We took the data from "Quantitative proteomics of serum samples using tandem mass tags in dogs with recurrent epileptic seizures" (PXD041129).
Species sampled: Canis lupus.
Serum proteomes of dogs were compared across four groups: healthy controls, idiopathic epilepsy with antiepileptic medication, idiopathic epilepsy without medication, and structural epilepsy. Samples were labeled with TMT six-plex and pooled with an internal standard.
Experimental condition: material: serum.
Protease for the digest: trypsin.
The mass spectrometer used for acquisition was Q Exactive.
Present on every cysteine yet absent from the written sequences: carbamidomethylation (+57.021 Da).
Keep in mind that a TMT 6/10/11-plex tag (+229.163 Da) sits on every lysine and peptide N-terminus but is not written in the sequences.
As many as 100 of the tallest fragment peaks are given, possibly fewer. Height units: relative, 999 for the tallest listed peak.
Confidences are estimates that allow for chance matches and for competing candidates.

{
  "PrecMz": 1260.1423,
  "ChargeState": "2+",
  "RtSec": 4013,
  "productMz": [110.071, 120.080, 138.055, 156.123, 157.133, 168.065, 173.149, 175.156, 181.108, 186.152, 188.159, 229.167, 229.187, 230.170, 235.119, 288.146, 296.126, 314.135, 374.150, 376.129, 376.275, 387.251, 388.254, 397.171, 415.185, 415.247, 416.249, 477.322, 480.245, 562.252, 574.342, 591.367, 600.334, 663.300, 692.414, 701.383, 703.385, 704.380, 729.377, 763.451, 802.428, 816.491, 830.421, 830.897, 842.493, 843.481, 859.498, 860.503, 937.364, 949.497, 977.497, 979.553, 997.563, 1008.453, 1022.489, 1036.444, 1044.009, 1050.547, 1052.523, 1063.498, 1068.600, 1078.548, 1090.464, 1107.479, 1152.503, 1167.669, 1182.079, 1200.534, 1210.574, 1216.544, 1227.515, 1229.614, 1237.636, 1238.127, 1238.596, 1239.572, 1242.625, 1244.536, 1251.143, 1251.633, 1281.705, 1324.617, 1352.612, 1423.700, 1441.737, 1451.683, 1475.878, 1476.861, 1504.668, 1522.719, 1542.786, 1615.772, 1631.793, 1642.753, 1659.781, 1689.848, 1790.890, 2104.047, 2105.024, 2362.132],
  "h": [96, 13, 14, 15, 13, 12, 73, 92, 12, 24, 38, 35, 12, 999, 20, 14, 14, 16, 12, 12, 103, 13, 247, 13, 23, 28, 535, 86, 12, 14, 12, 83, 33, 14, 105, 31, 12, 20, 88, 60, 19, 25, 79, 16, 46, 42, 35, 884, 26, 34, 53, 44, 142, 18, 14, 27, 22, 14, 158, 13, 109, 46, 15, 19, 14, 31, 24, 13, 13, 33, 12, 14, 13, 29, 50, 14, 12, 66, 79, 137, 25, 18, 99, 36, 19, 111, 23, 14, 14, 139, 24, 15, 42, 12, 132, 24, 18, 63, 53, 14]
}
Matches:
- WPSETFTCNVAHPATNTK [confident, 99%]
Modifications: only the fixed ones | Elemental formula: C106[13C]8H173N27[15N]2O33S | Calculated mass: 2518.2680 Da | Precursor error: +0.8 ppm | Intensity explained: 82% | Cleavages seen: 16 of 17
Fragment matches:
* 110.071 = immonium H
* 120.080 = immonium F
* 230.170 = whole tag
* 235.119 = internal-HP
* 296.126 = internal-PSE-H2O
* 314.135 = internal-PSE
* 374.150 = internal-CNV
* 376.129 = internal-TCN
* 376.275 = y1
* 388.254 = a1
* 415.185 = internal-PSET
* 416.249 = b1
* 477.322 = y2
* 562.252 = internal-PSETF
* 574.342 = y3-NH3
* 591.367 = y3
* 600.334 = b3
* 663.300 = internal-PSETFT
* 692.414 = y4
* 701.383 = a4
* 729.377 = b4
* 763.451 = y5
* 802.428 = a5
* 830.421 = b5
* 842.493 = y6-H2O
* 843.481 = y6-NH3
* 860.503 = y6
* 949.497 = a6
* 977.497 = b6
* 979.553 = y7-H2O
* 997.563 = y7
* 1044.009 = y17-NH3²⁺
* 1050.547 = a7
* 1052.523 = y17²⁺
* 1063.498 = b17-H2O²⁺
* 1068.600 = y8
* 1078.548 = b7
* 1167.669 = y9
* 1251.143 = precursor-H2O²⁺
* 1251.633 = precursor-NH3²⁺
* 1281.705 = y10
* 1324.617 = a9
* 1352.612 = b9
* 1441.737 = y11
* 1451.683 = b10
* 1522.719 = b11
* 1542.786 = y12
* 1631.793 = a12
* 1642.753 = b12-NH3
* 1659.781 = b12
* 1689.848 = y13
* 2104.047 = y17